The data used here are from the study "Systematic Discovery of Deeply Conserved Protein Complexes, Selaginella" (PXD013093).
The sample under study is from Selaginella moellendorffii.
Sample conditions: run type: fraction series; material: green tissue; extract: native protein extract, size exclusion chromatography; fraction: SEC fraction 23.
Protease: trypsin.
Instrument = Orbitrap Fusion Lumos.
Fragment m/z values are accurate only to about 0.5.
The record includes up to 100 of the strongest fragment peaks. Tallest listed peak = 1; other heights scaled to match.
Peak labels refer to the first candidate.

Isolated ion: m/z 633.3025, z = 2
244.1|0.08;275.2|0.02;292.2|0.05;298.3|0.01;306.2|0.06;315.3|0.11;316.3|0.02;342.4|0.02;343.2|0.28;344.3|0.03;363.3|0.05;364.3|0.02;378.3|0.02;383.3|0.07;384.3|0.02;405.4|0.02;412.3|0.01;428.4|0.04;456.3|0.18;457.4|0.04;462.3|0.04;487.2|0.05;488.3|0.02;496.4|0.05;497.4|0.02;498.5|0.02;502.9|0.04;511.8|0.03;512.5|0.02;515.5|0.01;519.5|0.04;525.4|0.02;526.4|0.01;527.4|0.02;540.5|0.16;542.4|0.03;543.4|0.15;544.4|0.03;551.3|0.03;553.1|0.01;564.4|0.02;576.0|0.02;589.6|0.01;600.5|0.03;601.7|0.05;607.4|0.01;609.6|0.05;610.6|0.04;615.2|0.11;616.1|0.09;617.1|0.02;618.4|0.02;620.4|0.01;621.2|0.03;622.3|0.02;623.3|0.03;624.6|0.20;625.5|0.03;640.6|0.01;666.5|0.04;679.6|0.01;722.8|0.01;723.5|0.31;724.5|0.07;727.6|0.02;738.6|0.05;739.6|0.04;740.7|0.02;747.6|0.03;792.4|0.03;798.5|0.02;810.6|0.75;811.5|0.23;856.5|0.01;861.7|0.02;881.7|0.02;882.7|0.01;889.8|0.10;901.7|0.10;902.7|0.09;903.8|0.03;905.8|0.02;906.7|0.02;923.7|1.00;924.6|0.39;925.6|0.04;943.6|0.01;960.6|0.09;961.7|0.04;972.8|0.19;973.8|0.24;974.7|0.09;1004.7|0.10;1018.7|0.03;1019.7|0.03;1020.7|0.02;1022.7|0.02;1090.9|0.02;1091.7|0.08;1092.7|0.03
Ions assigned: y_2 +MR (306.2); y_4 +NV (519.5); y_5 +M[Oxidation] (666.5); y_6 +G (723.5); y_7 +S (810.6); y_8 +I (923.7); y_10++ +GV (540.5); b_3 +DAG (244.1); b_4 +V (343.2); b_5 +I (456.3); b_6 +S (543.4); b_7 +G (600.5); b_8 +M[Oxidation] (747.6); b_9 +N (861.7); b_10 +V (960.6); b_11 +M (1091.7); y_7-H2O (792.4); y_9-H2O (1004.7); b_6-H2O (525.4); a_4 (315.3); a_5 (428.4); parent-H2O++ (624.6); b_5 isotope (457.4); b_6 isotope (544.4); y_6 isotope (724.5); y_7 isotope (811.5); y_8 isotope (924.6); b_10 isotope (961.7); b_11 isotope (1092.7)
Sequence: DAGVISGM[Oxidation]NVMR (confident, 99%)
Chemical formula: C50H88N16O18S2
Theoretical neutral mass: 1264.5904 Da
Precursor mass error: +0.0 ppm
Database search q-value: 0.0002
From protein: Uncharacterized protein (SELMODRAFT_187834, D8RBE2)
Species: Selaginella moellendorffii
Order not shown by the fragments: D1-A2